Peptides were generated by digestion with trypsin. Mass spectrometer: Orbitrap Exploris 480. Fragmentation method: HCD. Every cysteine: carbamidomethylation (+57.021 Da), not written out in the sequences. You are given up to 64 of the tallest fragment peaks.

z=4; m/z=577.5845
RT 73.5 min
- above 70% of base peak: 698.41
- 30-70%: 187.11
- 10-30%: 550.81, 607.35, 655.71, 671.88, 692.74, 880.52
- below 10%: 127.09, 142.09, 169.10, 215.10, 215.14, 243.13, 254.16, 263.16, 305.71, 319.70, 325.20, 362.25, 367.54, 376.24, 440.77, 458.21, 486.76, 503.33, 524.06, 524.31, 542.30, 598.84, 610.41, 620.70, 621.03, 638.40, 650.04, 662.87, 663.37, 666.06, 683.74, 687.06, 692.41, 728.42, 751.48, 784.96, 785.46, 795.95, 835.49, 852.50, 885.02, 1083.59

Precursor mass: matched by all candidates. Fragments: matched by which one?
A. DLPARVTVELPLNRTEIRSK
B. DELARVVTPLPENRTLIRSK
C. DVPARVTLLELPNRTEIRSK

C; DVPARVTLLELPNRTEIRSK. Compare the matched b and y ions: 4 for A, 2 for B and 13 for C.

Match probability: 99%
Assignments: 169.10 [PA internal], 187.11 [a2], 215.10 [b2], 215.14 [TL internal], 243.13 [LE internal], 325.20 [PAR internal], 367.54 [y9^3+], 503.33 [y4], 524.06 [y18^4+], 524.31 [y18^4+ isotope], 542.30 [y9-NH3^2+], 550.81 [y9^2+], 598.84 [y10-NH3^2+], 607.35 [y10^2+], 638.40 [PARVTL internal], 662.87 [y11-H2O^2+], 663.37 [y11-NH3^2+], 666.06 [y17^3+], 671.88 [y11^2+], 698.41 [y18^3+], 728.42 [y12^2+], 784.96 [y13^2+], 785.46 [y13^2+ isotope], 835.49 [y14^2+], 852.50 [b8], 885.02 [y15^2+], 1083.59 [y9-NH3]